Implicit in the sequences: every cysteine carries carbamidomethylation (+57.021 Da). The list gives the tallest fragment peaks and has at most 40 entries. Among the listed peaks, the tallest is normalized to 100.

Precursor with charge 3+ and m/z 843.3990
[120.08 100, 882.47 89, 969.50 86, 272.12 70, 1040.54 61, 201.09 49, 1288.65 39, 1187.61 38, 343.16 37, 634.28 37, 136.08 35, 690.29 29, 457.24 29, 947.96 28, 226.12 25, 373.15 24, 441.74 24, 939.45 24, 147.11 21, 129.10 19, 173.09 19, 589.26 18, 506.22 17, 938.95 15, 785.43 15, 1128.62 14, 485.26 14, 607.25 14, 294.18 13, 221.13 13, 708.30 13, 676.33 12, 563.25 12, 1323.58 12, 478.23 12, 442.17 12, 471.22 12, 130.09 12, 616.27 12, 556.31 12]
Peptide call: AEAAYGAPQM(+15.99)SFTFASPTQVYFK, 95%
Modifications: oxidation on M10
Theoretical neutral mass: 2527.1730 Da
Precursor error: +0.9 ppm
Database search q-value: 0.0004
Measured neutral mass: 2527.175 Da
Specificity: one end was not made by the enzyme
Ion assignments:
  147.11 y1
  294.18 y2
  457.24 y3
  556.31 y4
  785.43 y6
  882.47 y7
  441.74 y7^2
  969.50 y8
  485.26 y8^2
  1040.54 y9
  1187.61 y10
  1288.65 y11
  947.96 y16^2
  201.09 b2
  272.12 b3
  343.16 b4
  506.22 b5
  563.25 b6
  634.28 b7
  129.10 y1-H2O
  130.09 y1-NH3
  938.95 y16-H2O^2
  939.45 y16-NH3^2
  616.27 b7-H2O
  1323.58 b13-H2O
  173.09 a2
  478.23 a5
  226.12 internal-PQ
  373.15 internal-PQM(+15.99)
  607.25 internal-PQM(+15.99)SF
  708.30 internal-PQM(+15.99)SFT
  120.08 immonium F
  136.08 immonium Y

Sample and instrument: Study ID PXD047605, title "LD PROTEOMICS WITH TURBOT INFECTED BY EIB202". Sample origin: Scophthalmus maximus. Conditions of this sample: material: liver lipid droplets; time: 48 hours post-injection; treatment: PBS injection (control). Proteins were subjected to digestion with trypsin. Instrument: Q Exactive HF; fragmentation: HCD.